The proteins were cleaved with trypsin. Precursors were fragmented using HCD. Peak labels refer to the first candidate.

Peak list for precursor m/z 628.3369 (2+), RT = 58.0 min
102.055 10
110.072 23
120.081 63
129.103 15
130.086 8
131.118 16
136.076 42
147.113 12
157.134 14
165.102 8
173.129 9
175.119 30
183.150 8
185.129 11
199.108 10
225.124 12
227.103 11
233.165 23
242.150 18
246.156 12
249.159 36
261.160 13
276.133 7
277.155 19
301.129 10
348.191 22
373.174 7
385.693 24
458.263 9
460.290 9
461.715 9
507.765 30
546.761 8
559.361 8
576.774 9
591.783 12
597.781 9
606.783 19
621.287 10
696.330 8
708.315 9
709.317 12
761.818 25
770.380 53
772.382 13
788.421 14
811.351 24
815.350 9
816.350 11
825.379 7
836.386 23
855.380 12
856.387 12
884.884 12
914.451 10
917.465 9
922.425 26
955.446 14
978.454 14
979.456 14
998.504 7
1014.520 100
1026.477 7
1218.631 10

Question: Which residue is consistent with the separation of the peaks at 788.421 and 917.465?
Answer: The peaks are 129.044 apart, matching glutamate (E) with residue mass 129.043.

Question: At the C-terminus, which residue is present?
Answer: R, that is, arginine.

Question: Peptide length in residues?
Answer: Residue count: 11.

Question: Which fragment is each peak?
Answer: [(175.119, "y1"), (246.156, "y2"), (460.290, "y4"), (559.361, "y5"), (788.421, "y7"), (917.465, "y8"), (1014.520, "y9"), (507.765, "y9 2+"), (242.150, "b2"), (225.124, "b2-NH3"), (102.055, "imm E")]

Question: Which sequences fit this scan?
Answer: IQPENDVITAR (99%)

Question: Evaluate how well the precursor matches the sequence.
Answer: The m/z calculates to 628.3357, so the error is +1.9 ppm.

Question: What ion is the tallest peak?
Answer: The ion y9 accounts for m/z 1014.520: the last 9 residues (PENDVITAR), charge 1+.

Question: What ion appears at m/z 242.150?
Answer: m/z 242.150 represents b2, namely the first 2 residues (IQ), charge 1+.